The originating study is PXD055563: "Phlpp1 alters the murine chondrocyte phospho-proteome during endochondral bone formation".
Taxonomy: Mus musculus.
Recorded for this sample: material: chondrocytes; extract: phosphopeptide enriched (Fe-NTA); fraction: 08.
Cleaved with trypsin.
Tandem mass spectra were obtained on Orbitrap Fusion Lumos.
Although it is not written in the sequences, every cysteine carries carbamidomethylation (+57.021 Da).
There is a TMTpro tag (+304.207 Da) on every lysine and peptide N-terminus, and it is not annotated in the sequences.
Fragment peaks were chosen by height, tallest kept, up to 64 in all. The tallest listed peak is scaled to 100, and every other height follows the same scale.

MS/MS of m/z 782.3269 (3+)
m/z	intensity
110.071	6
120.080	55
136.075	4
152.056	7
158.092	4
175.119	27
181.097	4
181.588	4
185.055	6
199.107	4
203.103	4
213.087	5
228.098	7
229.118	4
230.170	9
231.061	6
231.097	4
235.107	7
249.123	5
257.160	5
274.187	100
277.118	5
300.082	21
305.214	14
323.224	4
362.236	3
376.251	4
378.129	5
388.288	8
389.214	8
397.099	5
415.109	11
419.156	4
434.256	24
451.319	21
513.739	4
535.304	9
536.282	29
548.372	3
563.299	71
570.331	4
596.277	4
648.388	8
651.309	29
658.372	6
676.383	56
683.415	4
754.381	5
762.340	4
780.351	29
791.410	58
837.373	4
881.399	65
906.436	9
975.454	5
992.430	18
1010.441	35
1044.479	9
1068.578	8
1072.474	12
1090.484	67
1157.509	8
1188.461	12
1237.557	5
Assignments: 120.080: immonium F; 158.092: y_1-NH3; 175.119: y_1; 203.103: internal ET-CO; 213.087: internal ET-H2O; 229.118: internal LD; 231.061: internal DD; 231.097: internal ET; 249.123: internal FE-CO; 257.160: y_2-NH3; 274.187: y_2; 277.118: internal FE; 305.214: cleaved tag; 378.129: internal DFD; 389.214: y_3; 434.256: b_1; 535.304: a_2; 536.282: y_4; 563.299: b_2; 648.388: a_3; 651.309: y_5; 658.372: b_3-H2O; 676.383: b_3; 762.340: y_6-H2O; 780.351: y_6; 791.410: b_4; 881.399: y_7; 906.436: b_5; 975.454: b_6-H3PO4; 992.430: y_8-H2O; 1010.441: y_8; 1090.484: b_7-H3PO4; 1157.509: y_9; 1188.461: b_7; 1237.557: b_8-H3PO4
Ranked matches:
1) EELDDS[Phospho]DFETEDFDVR [near certain]
Modifications: phosphorylation on S6
Precursor error: -0.2 ppm
Matched intensity: 80%
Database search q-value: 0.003
Species: Mus musculus
Cleavage: one end was not made by the enzyme
Stretches of unproven order: S6-D7